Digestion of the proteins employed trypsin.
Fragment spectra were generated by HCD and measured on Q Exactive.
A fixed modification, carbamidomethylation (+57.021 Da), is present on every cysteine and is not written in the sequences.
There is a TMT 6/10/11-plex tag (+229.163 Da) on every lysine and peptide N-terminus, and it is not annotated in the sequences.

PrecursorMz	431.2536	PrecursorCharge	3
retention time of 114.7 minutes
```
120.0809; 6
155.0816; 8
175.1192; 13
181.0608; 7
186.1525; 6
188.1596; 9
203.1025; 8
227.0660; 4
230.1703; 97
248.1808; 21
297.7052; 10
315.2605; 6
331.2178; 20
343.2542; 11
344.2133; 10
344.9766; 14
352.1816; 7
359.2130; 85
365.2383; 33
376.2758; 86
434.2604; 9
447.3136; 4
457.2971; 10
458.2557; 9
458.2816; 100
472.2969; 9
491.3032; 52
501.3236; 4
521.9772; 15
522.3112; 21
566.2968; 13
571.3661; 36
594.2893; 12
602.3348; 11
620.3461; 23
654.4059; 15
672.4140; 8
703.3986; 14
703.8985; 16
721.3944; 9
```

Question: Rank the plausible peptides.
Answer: EVLTEDK, probability 99%

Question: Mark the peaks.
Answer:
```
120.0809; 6 none
155.0816; 8 none
175.1192; 13 none
181.0608; 7 none
186.1525; 6 none
188.1596; 9 none
203.1025; 8 none
227.0660; 4 none
230.1703; 97 cleaved tag
248.1808; 21 none
297.7052; 10 none
315.2605; 6 none
331.2178; 20 a1
343.2542; 11 none
344.2133; 10 none
344.9766; 14 none
352.1816; 7 none
359.2130; 85 b1
365.2383; 33 none
376.2758; 86 y1
434.2604; 9 none
447.3136; 4 none
457.2971; 10 none
458.2557; 9 none
458.2816; 100 b2
472.2969; 9 none
491.3032; 52 y2
501.3236; 4 none
521.9772; 15 none
522.3112; 21 none
566.2968; 13 none
571.3661; 36 b3
594.2893; 12 none
602.3348; 11 y3-H2O
620.3461; 23 y3
654.4059; 15 b4-H2O
672.4140; 8 b4
703.3986; 14 none
703.8985; 16 none
721.3944; 9 y4
```

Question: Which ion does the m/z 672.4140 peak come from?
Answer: At m/z 672.4140 the ion is b4, which denotes the first 4 residues (EVLT), charge 1+.

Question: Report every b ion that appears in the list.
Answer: b1, b2, b3 and b4.

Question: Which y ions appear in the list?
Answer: y1, y2, y3 and y4.

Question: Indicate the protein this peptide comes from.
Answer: Ubiquitin-like modifier-activating enzyme 1 (UBA1, P22314), residues 437 to 443.